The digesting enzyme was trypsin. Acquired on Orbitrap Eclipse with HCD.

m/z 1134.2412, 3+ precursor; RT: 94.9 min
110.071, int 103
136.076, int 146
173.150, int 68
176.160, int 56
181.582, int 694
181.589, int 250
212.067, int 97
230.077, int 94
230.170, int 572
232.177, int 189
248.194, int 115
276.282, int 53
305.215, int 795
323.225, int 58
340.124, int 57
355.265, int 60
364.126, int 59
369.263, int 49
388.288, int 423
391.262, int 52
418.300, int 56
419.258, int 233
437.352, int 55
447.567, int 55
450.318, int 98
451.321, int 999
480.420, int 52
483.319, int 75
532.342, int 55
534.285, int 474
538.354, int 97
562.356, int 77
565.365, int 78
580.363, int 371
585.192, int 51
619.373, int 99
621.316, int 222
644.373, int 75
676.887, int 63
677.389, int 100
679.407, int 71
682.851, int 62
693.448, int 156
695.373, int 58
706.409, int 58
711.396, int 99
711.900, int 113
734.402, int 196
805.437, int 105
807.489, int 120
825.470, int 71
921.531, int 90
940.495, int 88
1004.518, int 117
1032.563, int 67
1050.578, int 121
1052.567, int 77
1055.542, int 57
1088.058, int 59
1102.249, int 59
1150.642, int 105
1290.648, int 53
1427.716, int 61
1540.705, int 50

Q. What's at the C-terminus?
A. Lysine, symbol K.

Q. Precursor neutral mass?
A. Using (m/z − 1.00728) × 3, the mass is 3399.702 Da.

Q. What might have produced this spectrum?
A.
#1 (+304.21)-NDSIAK(+304.21)DS(+79.97)LNNDEFVENNLEK(+304.21): 99%

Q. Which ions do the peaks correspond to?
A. cleaved tag at 305.215 | a1 at 391.262 | b1 at 419.258 | y1 at 451.321 | b2 at 534.285 | y2-H2O at 562.356 | y2 at 580.363 | b6²⁺ at 619.373 | b3 at 621.316 | b7²⁺ at 676.887 | b7²⁺ M+1 at 677.389 | y3 at 693.448 | a4 at 706.409 | b8-H3PO4²⁺ at 711.396 | b8-H3PO4²⁺ M+1 at 711.900 | b4 at 734.402 | b5 at 805.437 | y4 at 807.489 | y5 at 921.531 | y6-H2O at 1032.563 | y6 at 1050.578